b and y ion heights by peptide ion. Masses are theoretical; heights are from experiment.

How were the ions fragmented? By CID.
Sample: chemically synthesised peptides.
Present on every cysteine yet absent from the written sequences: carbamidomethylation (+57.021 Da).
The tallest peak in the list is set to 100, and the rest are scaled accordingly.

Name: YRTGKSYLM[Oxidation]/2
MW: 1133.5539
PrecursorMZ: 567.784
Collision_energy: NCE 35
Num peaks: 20
166.053 16 y1
279.137 37 y2
320.172 27 b2
329.167 11 y5^2
347.188 3 b6^2
408.202 1 y7^2
421.219 8 b3
428.719 15 b7^2
442.201 12 y3
478.241 13 b4
485.261 77 b8^2
486.253 36 y8^2
529.233 11 y4
606.336 100 b5
657.328 14 y5
693.368 19 b6
714.349 6 y6
815.397 26 y7
856.431 57 b7
969.515 97 b8

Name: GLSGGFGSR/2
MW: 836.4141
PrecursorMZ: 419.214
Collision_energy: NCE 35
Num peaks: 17
171.113 27 b2
175.119 2 y1
258.145 14 b3
262.135 3 y5^2
262.151 3 y2
315.166 3 b4
319.172 15 y3
334.162 35 y7^2
372.188 6 b5
390.704 1 y8^2
466.241 11 y4
519.256 9 b6
523.262 15 y5
576.278 2 b7
580.284 22 y6
663.310 1 b8
667.316 100 y7

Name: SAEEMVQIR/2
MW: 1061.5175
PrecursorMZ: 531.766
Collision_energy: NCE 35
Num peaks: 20
159.076 8 b2
175.119 16 y1
258.169 1 y4^2
288.119 56 b3
288.203 56 y2
323.689 3 y5^2
388.210 1 y6^2
416.262 100 y3
417.162 44 b4
452.731 53 y7^2
488.250 5 y8^2
515.330 82 y4
548.202 29 b5
646.370 55 y5
647.271 64 b6
775.329 76 b7
775.413 76 y6
888.413 29 b8
904.456 27 y7
975.493 1 y8

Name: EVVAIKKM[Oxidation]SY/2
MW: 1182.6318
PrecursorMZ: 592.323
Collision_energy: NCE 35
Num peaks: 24
182.081 4 y1
229.118 28 b2
269.113 8 y2
328.187 16 b3
336.673 1 y5^2
393.215 7 y6^2
399.224 25 b4
416.149 7 y3
428.733 26 y7^2
458.270 4 b8^2
478.268 100 y8^2
501.786 29 b9^2
512.308 12 b5
527.802 27 y9^2
544.244 28 y4
640.403 2 b6
672.339 73 y5
768.498 17 b7
785.423 49 y6
856.460 69 y7
915.533 3 b8
955.528 33 y8
1002.565 4 b9
1054.597 1 y9

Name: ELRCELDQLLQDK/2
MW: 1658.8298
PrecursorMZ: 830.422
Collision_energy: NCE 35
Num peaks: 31
243.134 1 b2
262.140 5 y2
390.198 8 y3
399.235 5 b3
430.230 1 y7^2
503.282 19 y4
522.743 4 b8^2
551.293 1 y9^2
559.266 3 b4
579.285 7 b9^2
616.366 10 y5
631.308 1 y10^2
635.827 5 b10^2
688.308 11 b5
709.359 7 y11^2
744.425 52 y6
757.369 9 b12^2
765.901 100 y12^2
801.392 36 b6
859.452 11 y7
916.419 83 b7
972.536 9 y8
1044.478 20 b8
1101.579 4 y9
1157.562 35 b9
1261.609 6 y10
1270.646 41 b10
1398.705 22 b11
1417.710 1 y11
1513.732 20 b12
1530.794 1 y12

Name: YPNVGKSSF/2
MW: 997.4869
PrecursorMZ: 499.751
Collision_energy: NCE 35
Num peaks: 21
166.086 5 y1
253.118 4 y2
261.123 13 b2
263.137 1 y5^2
330.179 1 b6^2
340.150 2 y3
369.693 3 y7^2
373.695 1 b7^2
375.166 6 b3
417.211 5 b8^2
418.219 100 y8^2
468.245 4 y4
474.235 17 b4
525.267 52 y5
531.256 2 b5
624.335 14 y6
659.351 5 b6
738.378 35 y7
746.383 2 b7
833.415 5 b8
835.431 10 y8

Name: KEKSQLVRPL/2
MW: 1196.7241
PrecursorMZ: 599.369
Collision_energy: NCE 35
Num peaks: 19
229.155 26 y2
258.145 13 b2
299.208 1 y5^2
385.256 40 y3
386.240 21 b3
406.753 1 y7^2
470.801 80 y8^2
473.272 4 b4
484.324 41 y4
485.296 48 b8^2
533.822 9 b9^2
535.322 54 y9^2
714.414 13 b6
725.467 38 y6
812.499 100 y7
813.483 53 b7
940.594 46 y8
969.584 29 b8
1069.636 26 y9

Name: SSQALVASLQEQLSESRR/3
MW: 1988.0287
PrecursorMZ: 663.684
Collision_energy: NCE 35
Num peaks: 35
209.630 1 y3^2
274.151 1 y4^2
303.130 5 b3
317.667 1 y5^2
331.220 1 y2
374.167 12 b4
374.209 12 y6^2
418.252 1 y3
438.238 1 y7^2
487.251 20 b5
502.760 3 y8^2
547.295 1 y4
566.789 10 y9^2
586.320 20 b6
623.331 13 y10^2
657.357 3 b7
666.847 1 y11^2
702.365 86 y12^2
744.389 3 b8
747.411 1 y6
751.900 100 y13^2
808.442 55 y14^2
843.960 58 y15^2
857.473 1 b9
875.469 1 y7
907.966 31 b17^2
907.990 31 y16^2
951.506 1 y17^2
985.531 1 b10
1004.512 1 y8
1114.574 1 b11
1242.632 1 b12
1355.717 1 b13
1442.749 1 b14
1571.791 1 b15

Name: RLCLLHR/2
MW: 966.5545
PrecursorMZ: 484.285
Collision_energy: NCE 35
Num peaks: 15
175.119 49 y1
270.192 2 b2
272.157 1 b4^2
312.178 5 y2
349.692 1 y5^2
397.229 14 b6^2
406.234 10 y6^2
425.262 5 y3
430.223 8 b3
538.346 6 y4
543.307 7 b4
656.391 41 b5
698.377 15 y5
793.450 100 b6
811.461 25 y6